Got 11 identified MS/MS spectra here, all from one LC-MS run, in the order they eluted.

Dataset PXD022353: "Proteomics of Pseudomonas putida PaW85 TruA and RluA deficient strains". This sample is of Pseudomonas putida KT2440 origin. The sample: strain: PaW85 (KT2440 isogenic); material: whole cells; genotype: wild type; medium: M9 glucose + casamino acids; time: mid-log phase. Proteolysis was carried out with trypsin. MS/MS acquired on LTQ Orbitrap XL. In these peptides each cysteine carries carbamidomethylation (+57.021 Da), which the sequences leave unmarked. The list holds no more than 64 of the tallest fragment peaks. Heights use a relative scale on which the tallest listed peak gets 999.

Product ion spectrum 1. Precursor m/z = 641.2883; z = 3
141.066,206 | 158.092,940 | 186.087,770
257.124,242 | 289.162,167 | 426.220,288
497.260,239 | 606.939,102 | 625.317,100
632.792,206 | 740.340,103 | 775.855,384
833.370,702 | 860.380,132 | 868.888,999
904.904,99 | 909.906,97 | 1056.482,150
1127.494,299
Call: NAADASQHASGASEQAHGGR
Conf.: high, 99%
Could also be: none close
Backbone bonds with an ion: 10 of 19
Peak identities:
141.066,206 "none" | 158.092,940 "a2" | 186.087,770 "b2"
257.124,242 "b3" | 289.162,167 "y3" | 426.220,288 "y4"
497.260,239 "y5" | 606.939,102 "none" | 625.317,100 "y6"
632.792,206 "y13++" | 740.340,103 "y15++" | 775.855,384 "y16++"
833.370,702 "y17++" | 860.380,132 "y18-NH3++" | 868.888,999 "y18++"
904.904,99 "none" | 909.906,97 "none" | 1056.482,150 "y11"
1127.494,299 "none"

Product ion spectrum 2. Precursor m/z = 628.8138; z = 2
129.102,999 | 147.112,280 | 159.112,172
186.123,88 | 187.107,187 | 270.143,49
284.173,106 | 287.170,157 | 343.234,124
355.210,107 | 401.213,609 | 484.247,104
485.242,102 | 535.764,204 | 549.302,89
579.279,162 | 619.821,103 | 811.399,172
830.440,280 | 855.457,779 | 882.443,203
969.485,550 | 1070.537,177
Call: VSTSANNEVAHK
Conf.: high, 99%
Could also be: none close
Backbone bonds with an ion: 8 of 11
Peak identities:
129.102,999 "y1-H2O" | 147.112,280 "y1" | 159.112,172 "a2"
186.123,88 "none" | 187.107,187 "b2" | 270.143,49 "b3-H2O"
284.173,106 "y2" | 287.170,157 "none" | 343.234,124 "none"
355.210,107 "y3" | 401.213,609 "none" | 484.247,104 "none"
485.242,102 "y9++" | 535.764,204 "y10++" | 549.302,89 "none"
579.279,162 "y11++" | 619.821,103 "precursor-H2O++" | 811.399,172 "y7"
830.440,280 "none" | 855.457,779 "none" | 882.443,203 "y8"
969.485,550 "y9" | 1070.537,177 "y10"
Another precursor seems to contribute: TGKNPQTGEPVK/2 at m/z 628.33, with 287.17 b3, 343.23 y3, 401.21 b4, 855.46 y8

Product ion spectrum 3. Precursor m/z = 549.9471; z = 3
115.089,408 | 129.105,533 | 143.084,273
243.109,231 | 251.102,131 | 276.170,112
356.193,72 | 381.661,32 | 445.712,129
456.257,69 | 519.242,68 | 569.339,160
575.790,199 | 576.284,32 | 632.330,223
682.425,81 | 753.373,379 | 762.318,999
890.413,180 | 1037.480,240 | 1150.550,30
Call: AAGGQLLFKPCSENR
Conf.: fairly high, 90%
Could also be: none close
Backbone bonds with an ion: 6 of 14
Peak identities:
115.089,408 "a2" | 129.105,533 "none" | 143.084,273 "b2"
243.109,231 "internal GGQ" | 251.102,131 "none" | 276.170,112 "internal FK"
356.193,72 "internal GGQL" | 381.661,32 "y6++" | 445.712,129 "y7++"
456.257,69 "none" | 519.242,68 "y8++" | 569.339,160 "none"
575.790,199 "y9++" | 576.284,32 "none" | 632.330,223 "y10++"
682.425,81 "none" | 753.373,379 "y13++" | 762.318,999 "y6"
890.413,180 "y7" | 1037.480,240 "y8" | 1150.550,30 "y9"

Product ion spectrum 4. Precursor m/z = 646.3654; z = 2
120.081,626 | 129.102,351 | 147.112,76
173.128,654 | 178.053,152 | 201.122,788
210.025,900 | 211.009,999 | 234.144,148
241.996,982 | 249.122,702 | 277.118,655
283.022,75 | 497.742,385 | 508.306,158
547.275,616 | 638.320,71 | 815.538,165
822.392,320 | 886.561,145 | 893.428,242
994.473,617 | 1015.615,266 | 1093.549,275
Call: FEEAGLKIVASK
Conf.: fairly high, 90%
Could also be: none close
Backbone bonds with an ion: 5 of 11
Peak identities:
120.081,626 "imm(F)" | 129.102,351 "y1-H2O" | 147.112,76 "y1"
173.128,654 "none" | 178.053,152 "none" | 201.122,788 "none"
210.025,900 "none" | 211.009,999 "none" | 234.144,148 "y2"
241.996,982 "none" | 249.122,702 "a2" | 277.118,655 "b2"
283.022,75 "none" | 497.742,385 "none" | 508.306,158 "y10++"
547.275,616 "none" | 638.320,71 "none" | 815.538,165 "y8"
822.392,320 "none" | 886.561,145 "y9" | 893.428,242 "none"
994.473,617 "none" | 1015.615,266 "y10" | 1093.549,275 "none"

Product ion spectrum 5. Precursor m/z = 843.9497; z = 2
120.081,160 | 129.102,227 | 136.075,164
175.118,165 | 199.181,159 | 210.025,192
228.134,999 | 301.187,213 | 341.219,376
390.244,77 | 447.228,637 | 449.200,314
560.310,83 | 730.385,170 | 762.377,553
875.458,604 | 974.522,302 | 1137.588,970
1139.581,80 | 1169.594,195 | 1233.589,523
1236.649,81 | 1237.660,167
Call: LNILGQM(+15.99)NQVIGQSR
Conf.: fairly high, 90%
Could also be: none close
Backbone bonds with an ion: 6 of 14
Peak identities:
120.081,160 "none" | 129.102,227 "none" | 136.075,164 "none"
175.118,165 "y1" | 199.181,159 "none" | 210.025,192 "none"
228.134,999 "b2" | 301.187,213 "none" | 341.219,376 "b3"
390.244,77 "none" | 447.228,637 "y4" | 449.200,314 "none"
560.310,83 "y5" | 730.385,170 "y13++" | 762.377,553 "none"
875.458,604 "none" | 974.522,302 "none" | 1137.588,970 "none"
1139.581,80 "none" | 1169.594,195 "y11-CH4SO" | 1233.589,523 "y11"
1236.649,81 "none" | 1237.660,167 "none"
Another precursor seems to contribute: FTAEVYVLSKEEGGR/2 at m/z 842.93, with 449.20 b4, 875.46 y8, 974.52 y9, 1137.59 y10, 1236.65 y11

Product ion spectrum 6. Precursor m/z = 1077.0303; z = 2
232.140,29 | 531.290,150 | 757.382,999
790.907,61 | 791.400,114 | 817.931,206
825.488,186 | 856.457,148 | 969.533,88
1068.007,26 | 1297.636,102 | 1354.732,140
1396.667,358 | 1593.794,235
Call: YFQDSSAGAEKLVPEGIEGR
Conf.: fairly high, 90%
Could also be: none close
Backbone bonds with an ion: 6 of 19
Peak identities:
232.140,29 "y2" | 531.290,150 "y5" | 757.382,999 "y7"
790.907,61 "none" | 791.400,114 "none" | 817.931,206 "none"
825.488,186 "none" | 856.457,148 "y8" | 969.533,88 "y9"
1068.007,26 "precursor-H2O++" | 1297.636,102 "none" | 1354.732,140 "y13"
1396.667,358 "b13" | 1593.794,235 "none"

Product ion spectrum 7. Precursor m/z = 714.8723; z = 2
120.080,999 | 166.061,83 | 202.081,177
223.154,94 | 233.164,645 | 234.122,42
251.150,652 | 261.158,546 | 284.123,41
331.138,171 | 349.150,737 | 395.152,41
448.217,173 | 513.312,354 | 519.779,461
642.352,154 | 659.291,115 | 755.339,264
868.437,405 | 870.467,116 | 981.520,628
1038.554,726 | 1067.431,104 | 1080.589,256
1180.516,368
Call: NSFVIITEYNTK
Conf.: fairly high, 90%
Could also be: none close
Backbone bonds with an ion: 4 of 11
Peak identities:
120.080,999 "imm(F)" | 166.061,83 "none" | 202.081,177 "b2"
223.154,94 "none" | 233.164,645 "none" | 234.122,42 "none"
251.150,652 "none" | 261.158,546 "none" | 284.123,41 "none"
331.138,171 "b3-H2O" | 349.150,737 "b3" | 395.152,41 "none"
448.217,173 "b4" | 513.312,354 "none" | 519.779,461 "none"
642.352,154 "none" | 659.291,115 "none" | 755.339,264 "none"
868.437,405 "y7" | 870.467,116 "none" | 981.520,628 "y8"
1038.554,726 "none" | 1067.431,104 "none" | 1080.589,256 "y9"
1180.516,368 "none"

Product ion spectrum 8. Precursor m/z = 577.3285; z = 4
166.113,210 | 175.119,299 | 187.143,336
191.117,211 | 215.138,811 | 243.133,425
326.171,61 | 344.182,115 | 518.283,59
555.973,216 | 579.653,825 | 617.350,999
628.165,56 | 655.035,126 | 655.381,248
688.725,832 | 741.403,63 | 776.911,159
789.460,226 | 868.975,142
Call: LETLLALAAENRVPVGQAERR
Conf.: fairly high, 90%
Could also be: none close
Backbone bonds with an ion: 9 of 20
Peak identities:
166.113,210 "y2++" | 175.119,299 "y1" | 187.143,336 "none"
191.117,211 "none" | 215.138,811 "a2" | 243.133,425 "b2"
326.171,61 "b3-H2O" | 344.182,115 "b3" | 518.283,59 "y14+++"
555.973,216 "y15+++" | 579.653,825 "y16+++" | 617.350,999 "y17+++"
628.165,56 "none" | 655.035,126 "y18+++" | 655.381,248 "none"
688.725,832 "y19+++" | 741.403,63 "y13++" | 776.911,159 "y14++"
789.460,226 "none" | 868.975,142 "y16++"

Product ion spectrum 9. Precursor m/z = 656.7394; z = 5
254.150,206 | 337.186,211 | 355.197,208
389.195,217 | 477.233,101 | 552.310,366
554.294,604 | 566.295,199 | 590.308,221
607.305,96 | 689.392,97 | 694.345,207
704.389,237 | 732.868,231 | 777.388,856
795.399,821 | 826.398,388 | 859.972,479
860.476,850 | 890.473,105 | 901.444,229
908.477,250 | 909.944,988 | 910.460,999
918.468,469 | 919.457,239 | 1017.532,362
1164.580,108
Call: SLHDLQTLPGVTAQPDAATAQFVFNHTMLR
Conf.: fairly high, 90%
Could also be: none close
Backbone bonds with an ion: 9 of 29
Peak identities:
254.150,206 "internal PGV" | 337.186,211 "none" | 355.197,208 "internal PGVT"
389.195,217 "b7-H2O++" | 477.233,101 "none" | 552.310,366 "none"
554.294,604 "none" | 566.295,199 "b5" | 590.308,221 "none"
607.305,96 "none" | 689.392,97 "none" | 694.345,207 "b6"
704.389,237 "none" | 732.868,231 "y12++" | 777.388,856 "b7-H2O"
795.399,821 "b7" | 826.398,388 "none" | 859.972,479 "none"
860.476,850 "none" | 890.473,105 "b8-H2O" | 901.444,229 "y7-NH3"
908.477,250 "b8" | 909.944,988 "y16++" | 910.460,999 "none"
918.468,469 "y7" | 919.457,239 "none" | 1017.532,362 "y8"
1164.580,108 "y9"

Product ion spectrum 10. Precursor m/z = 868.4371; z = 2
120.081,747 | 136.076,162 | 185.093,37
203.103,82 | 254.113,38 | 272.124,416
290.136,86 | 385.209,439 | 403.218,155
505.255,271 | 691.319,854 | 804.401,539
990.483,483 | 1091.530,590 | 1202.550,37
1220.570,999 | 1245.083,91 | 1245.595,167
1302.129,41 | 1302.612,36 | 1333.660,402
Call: TTSLIETWLGEGLCR
Conf.: high, 99%
Could also be: none close
Backbone bonds with an ion: 9 of 14
Peak identities:
120.081,747 "none" | 136.076,162 "none" | 185.093,37 "b2-H2O"
203.103,82 "b2" | 254.113,38 "none" | 272.124,416 "b3-H2O"
290.136,86 "b3" | 385.209,439 "b4-H2O" | 403.218,155 "b4"
505.255,271 "y4" | 691.319,854 "y6" | 804.401,539 "y7"
990.483,483 "y8" | 1091.530,590 "y9" | 1202.550,37 "y10-H2O"
1220.570,999 "y10" | 1245.083,91 "none" | 1245.595,167 "none"
1302.129,41 "none" | 1302.612,36 "none" | 1333.660,402 "y11"

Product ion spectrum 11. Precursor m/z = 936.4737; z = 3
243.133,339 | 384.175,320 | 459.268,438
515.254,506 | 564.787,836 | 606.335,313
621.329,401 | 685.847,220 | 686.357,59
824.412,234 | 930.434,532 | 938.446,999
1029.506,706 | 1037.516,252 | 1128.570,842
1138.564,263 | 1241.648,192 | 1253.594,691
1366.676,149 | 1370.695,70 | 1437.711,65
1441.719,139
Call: RVDAELMDVVLEALDTVNSMFGQVR
Conf.: high, 99%
Could also be: none close
Backbone bonds with an ion: 13 of 24
Peak identities:
243.133,339 "internal EL" | 384.175,320 "none" | 459.268,438 "y4"
515.254,506 "b9++" | 564.787,836 "b10++" | 606.335,313 "y5"
621.329,401 "b11++" | 685.847,220 "b12++" | 686.357,59 "none"
824.412,234 "y7" | 930.434,532 "b8" | 938.446,999 "y8"
1029.506,706 "b9" | 1037.516,252 "y9" | 1128.570,842 "b10"
1138.564,263 "y10" | 1241.648,192 "b11" | 1253.594,691 "y11"
1366.676,149 "y12" | 1370.695,70 "b12" | 1437.711,65 "y13"
1441.719,139 "b13"